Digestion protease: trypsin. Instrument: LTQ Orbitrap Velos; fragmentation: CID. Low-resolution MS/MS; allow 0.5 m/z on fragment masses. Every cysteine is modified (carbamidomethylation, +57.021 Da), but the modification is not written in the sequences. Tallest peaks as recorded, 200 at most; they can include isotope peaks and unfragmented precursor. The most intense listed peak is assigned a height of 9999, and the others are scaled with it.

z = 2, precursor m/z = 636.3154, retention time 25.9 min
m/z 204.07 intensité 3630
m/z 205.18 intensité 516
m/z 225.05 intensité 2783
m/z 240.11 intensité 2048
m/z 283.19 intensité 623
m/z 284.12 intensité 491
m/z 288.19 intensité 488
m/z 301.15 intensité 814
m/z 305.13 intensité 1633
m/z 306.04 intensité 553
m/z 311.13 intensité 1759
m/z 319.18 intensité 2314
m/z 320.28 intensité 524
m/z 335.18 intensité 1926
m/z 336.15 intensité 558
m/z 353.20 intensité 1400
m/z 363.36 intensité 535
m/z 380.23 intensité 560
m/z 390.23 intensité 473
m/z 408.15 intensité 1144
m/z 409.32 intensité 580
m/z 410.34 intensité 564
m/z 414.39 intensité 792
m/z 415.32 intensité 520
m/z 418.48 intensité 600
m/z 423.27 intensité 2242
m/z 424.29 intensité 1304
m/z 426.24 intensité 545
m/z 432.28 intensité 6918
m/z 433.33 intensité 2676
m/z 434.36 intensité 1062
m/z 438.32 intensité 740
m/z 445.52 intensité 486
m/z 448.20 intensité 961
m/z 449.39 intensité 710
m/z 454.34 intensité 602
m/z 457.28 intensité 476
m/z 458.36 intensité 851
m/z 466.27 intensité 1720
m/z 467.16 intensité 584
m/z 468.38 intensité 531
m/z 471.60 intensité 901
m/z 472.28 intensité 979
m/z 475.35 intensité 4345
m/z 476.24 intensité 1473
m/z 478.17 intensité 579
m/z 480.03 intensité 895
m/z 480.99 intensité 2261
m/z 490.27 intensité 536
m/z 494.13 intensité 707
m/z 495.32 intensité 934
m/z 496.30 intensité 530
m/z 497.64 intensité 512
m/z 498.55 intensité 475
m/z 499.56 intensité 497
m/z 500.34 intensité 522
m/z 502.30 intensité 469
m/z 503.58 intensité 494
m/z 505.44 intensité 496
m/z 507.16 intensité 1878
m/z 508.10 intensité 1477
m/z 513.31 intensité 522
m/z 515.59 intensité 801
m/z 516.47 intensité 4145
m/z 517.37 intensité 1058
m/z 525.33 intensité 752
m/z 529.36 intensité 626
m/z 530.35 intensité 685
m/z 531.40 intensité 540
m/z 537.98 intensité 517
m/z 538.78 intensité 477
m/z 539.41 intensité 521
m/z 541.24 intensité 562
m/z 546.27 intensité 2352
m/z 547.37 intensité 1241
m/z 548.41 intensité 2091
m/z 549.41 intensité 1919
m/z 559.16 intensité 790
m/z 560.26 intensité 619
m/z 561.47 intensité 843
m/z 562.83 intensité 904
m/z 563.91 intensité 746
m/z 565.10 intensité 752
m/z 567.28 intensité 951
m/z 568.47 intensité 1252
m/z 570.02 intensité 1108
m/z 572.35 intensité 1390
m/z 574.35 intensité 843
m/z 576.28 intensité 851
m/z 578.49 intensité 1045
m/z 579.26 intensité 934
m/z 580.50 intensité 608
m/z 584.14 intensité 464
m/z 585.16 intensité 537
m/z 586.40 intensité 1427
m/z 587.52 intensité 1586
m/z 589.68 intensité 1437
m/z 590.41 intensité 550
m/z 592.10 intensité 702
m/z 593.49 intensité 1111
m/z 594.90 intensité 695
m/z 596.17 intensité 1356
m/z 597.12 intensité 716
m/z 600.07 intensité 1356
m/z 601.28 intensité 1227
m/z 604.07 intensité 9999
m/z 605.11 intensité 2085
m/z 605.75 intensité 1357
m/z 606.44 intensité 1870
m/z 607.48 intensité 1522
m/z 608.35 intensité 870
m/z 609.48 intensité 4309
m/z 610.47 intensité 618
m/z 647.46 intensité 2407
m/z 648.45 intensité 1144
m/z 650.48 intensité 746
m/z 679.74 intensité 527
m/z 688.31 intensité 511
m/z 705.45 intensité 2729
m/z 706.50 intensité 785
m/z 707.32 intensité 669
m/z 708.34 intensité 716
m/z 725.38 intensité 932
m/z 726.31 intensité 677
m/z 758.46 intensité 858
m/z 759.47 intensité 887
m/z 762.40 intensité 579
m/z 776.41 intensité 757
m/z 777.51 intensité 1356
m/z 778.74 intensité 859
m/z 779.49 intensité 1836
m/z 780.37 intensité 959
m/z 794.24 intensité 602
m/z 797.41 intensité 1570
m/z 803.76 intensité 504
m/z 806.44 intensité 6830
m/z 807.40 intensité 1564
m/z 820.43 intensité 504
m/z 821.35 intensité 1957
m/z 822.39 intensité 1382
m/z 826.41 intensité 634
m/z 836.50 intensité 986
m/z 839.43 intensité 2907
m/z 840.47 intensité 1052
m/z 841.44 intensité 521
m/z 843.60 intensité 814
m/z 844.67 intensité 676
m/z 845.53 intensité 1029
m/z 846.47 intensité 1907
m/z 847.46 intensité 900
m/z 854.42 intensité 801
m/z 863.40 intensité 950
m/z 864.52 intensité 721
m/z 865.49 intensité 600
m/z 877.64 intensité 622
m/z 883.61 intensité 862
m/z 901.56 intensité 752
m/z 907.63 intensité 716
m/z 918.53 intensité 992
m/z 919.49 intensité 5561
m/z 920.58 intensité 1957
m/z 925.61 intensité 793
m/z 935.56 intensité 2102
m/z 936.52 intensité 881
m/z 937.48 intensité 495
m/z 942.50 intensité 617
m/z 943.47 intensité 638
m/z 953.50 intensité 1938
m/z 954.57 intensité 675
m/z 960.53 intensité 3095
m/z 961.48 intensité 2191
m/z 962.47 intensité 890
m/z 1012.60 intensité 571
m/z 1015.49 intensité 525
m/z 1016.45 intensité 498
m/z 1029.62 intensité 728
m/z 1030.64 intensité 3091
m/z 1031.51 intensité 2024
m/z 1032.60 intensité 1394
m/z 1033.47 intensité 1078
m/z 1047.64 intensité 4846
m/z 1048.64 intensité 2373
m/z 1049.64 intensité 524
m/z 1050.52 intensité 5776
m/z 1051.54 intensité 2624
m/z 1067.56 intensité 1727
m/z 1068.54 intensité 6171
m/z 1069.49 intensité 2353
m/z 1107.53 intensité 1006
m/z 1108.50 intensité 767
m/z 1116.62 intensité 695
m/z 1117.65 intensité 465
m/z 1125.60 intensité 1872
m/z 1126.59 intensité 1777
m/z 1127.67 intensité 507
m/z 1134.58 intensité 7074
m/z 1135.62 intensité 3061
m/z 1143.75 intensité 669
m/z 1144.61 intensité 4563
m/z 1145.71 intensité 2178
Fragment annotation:
y2	204.07
y3	319.18
y5	475.35
y6	604.07
y7	705.45
y8	806.44
y9	919.49
y10	1047.64
y11	1134.58
b2	225.05
b3	353.20
b4	466.27
b5	567.28
b7	797.41
b8	854.42
b9	953.50
b10	1068.54
b11	1125.60
y5-H2O	457.28
y11-H2O	1116.62
b3-H2O	335.18
b4-H2O	448.20
b7-H2O	779.49
b8-H2O	836.50
b9-H2O	935.56
b10-H2O	1050.52
b11-H2O	1107.53
a4	438.32
a5	539.41
b4 13C	467.16
y5 13C	476.24
y6 13C	605.11
y7 13C	706.50
y8 13C	807.40
y9 13C	920.58
b9-H2O 13C	936.52
b9 13C	954.57
y10 13C	1048.64
b10 13C	1069.49
y11 13C	1135.62
Match: HSQLTTEGVDGK, probability 99%
Chemical formula: C52H86N16O21
Calculated mass: 1270.6153 Da
Mass error: +0.7 ppm
Bond coverage: 11 of 11
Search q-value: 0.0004
Neutral mass: 1270.616 Da
Cleavage: one end was not made by the enzyme